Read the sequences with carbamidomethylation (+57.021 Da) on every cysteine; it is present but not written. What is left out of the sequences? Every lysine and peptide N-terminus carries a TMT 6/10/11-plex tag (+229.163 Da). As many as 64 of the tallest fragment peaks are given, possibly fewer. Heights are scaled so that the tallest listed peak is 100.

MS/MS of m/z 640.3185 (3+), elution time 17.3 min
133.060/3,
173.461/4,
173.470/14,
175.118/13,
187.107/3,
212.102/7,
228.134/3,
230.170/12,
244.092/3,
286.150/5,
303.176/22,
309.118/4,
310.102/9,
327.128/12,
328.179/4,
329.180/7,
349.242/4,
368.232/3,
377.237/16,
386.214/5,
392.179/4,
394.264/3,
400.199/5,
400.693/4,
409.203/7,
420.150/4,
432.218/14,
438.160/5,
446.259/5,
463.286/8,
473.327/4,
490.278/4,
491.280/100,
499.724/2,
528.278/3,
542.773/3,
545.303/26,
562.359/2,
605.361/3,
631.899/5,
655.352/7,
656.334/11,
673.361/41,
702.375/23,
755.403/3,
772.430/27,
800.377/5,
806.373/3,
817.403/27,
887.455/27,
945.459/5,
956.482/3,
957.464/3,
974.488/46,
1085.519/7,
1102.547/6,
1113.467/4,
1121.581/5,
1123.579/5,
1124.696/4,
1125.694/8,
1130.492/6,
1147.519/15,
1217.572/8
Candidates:
* FNPNDQSDVQLEQR, probability 99%
Mods: only the fixed ones; Formula: C78[13C]4H128N23[15N]O29; Monoisotopic mass: 1917.9384 Da; Error: -2.4 ppm; Intensity explained: 79%; Backbone bonds with an ion: 12 of 13; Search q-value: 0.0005; Source protein: Putative myosin I binding protein (CTHT_0037770, G0S869); Position in protein: 1020-1033; Species: Chaetomium thermophilum; Observed mass: 1917.934 Da; Order taken from the database: P3-N4
Annotated peaks:
y1	175.118
internal NP	212.102
internal VQ	228.134
cleaved tag	230.170
internal DQ	244.092
y2-NH3	286.150
y2	303.176
internal PND	327.128
y5-H2O(2+)	328.179
a1	349.242
b1	377.237
y3	432.218
a2	463.286
b2	491.280
y4-NH3	528.278
y9-H2O(2+)	542.773
y4	545.303
y5-H2O	655.352
y5-NH3	656.334
y5	673.361
b4	702.375
y6-NH3	755.403
y6	772.430
b5-NH3	800.377
b5	817.403
y7	887.455
b6	945.459
y8-H2O	956.482
y8-NH3	957.464
y8	974.488
y9-NH3	1085.519
y9	1102.547
b8-NH3	1130.492
b8	1147.519
y10	1217.572

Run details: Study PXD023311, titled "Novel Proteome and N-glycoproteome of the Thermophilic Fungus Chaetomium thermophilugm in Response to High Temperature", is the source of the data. Sample species: Thermochaetoides thermophila. Conditions of this sample: strain: CGMCC 3.17990; material: mycelium; medium: CCM medium; time: 3 days growth; temperature: 30, 50 and 55 °C mixed in one TMT set; fraction: 5. The digesting enzyme was trypsin. Data were collected with HCD fragmentation on Q Exactive Plus.